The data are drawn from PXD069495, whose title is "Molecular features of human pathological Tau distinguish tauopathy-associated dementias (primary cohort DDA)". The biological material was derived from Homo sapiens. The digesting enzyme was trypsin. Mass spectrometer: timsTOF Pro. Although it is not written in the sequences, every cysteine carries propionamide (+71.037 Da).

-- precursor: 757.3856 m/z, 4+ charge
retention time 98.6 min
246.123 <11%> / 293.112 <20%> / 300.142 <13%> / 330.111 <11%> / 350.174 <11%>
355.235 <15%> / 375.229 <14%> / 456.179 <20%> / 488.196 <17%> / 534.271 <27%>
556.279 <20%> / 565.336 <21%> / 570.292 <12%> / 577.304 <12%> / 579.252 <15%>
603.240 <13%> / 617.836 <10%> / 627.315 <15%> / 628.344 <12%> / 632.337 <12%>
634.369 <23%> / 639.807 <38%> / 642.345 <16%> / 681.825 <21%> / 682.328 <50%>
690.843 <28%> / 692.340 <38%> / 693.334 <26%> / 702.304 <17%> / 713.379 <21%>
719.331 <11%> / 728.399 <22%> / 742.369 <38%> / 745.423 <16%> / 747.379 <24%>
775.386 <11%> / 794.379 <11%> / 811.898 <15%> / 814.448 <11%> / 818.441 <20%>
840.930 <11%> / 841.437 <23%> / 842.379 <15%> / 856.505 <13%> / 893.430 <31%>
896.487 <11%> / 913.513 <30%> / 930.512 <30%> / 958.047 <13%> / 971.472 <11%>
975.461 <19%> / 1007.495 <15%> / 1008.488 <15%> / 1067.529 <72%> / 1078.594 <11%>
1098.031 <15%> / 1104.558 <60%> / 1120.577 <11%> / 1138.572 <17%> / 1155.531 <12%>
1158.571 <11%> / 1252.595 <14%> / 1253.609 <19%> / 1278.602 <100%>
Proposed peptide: LGLALNYSVFYYEIQNAPEQACHLAK
Est. probability: 0.99
Modifications: only the fixed ones
Monoisotopic mass: 3025.5008 Da
Error: +4.1 ppm
Intensity explained: 42%
Cleavages seen: 14 of 25
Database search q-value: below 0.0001
Measured neutral mass: 3025.513 Da
Matched peaks: internal YSV = 350.174 | b4 = 355.235 | internal YYE = 456.179 | y9 2+ = 534.271 | b6-NH3 = 565.336 | y5 = 642.345 | y12-H2O 2+ = 681.825 | y12-NH3 2+ = 682.328 | y12 2+ = 690.843 | y6 = 713.379 | b7-NH3 = 728.399 | b7 = 745.423 | y13 2+ = 747.379 | y14 2+ = 811.898 | b8-H2O = 814.448 | y7 = 841.437 | y15 2+ = 893.430 | b9-H2O = 913.513 | y9 = 1067.529 | b10 = 1078.594 | y18 2+ = 1098.031 | y10-H2O = 1120.577 | y10 = 1138.572 | y11 = 1252.595 | y11 isotope = 1253.609